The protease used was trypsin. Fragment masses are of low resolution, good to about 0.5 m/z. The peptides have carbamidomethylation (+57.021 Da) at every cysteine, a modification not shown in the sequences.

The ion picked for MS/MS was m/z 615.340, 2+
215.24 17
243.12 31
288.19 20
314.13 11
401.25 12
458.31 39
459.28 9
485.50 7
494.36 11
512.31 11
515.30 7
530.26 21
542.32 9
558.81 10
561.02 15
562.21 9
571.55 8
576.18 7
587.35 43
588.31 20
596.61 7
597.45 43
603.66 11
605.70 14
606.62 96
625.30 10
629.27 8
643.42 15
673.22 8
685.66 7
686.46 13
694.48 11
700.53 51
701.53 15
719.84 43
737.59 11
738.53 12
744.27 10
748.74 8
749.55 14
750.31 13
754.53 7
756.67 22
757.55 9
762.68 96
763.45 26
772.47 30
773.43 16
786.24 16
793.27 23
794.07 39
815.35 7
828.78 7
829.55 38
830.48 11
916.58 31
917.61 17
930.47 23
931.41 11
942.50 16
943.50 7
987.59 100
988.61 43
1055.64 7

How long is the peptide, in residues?
A total of 11 residues.

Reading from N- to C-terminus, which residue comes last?
The residue is arginine (R).

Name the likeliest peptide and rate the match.
LEASEIEGIIR
Assignment confidence: very high, 99%
Competing matches: none

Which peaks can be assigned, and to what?
288.19 -> y2+, 458.31 -> y4+, 587.35 -> y5+, 700.53 -> y6+, 829.55 -> y7+, 916.58 -> y8+, 987.59 -> y9+, 494.36 -> y9++, 558.81 -> y10++, 243.12 -> b2+, 314.13 -> b3+, 530.26 -> b5+, 643.42 -> b6+, 772.47 -> b7+, 942.50 -> b9+, 1055.64 -> b10+, 485.50 -> y9-H2O++, 512.31 -> b5-H2O+, 625.30 -> b6-H2O+, 754.53 -> b7-H2O+, 215.24 -> a2+, 401.25 -> b4+ or y3+, 606.62 -> p-H2O++, 459.28 -> y4+ isotope, 588.31 -> y5+ isotope, 701.53 -> y6+ isotope, 773.43 -> b7+ isotope, 830.48 -> y7+ isotope, 917.61 -> y8+ isotope, 943.50 -> b9+ isotope, 988.61 -> y9+ isotope

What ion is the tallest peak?
m/z: 987.59 | Ion: y9+ | Description: the last 9 residues (ASEIEGIIR), charge 1+

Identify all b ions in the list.
b2, b3, b5, b6, b7, b9 and b10.

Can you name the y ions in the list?
y2, y4, y5, y6, y7, y8, y9 and y10.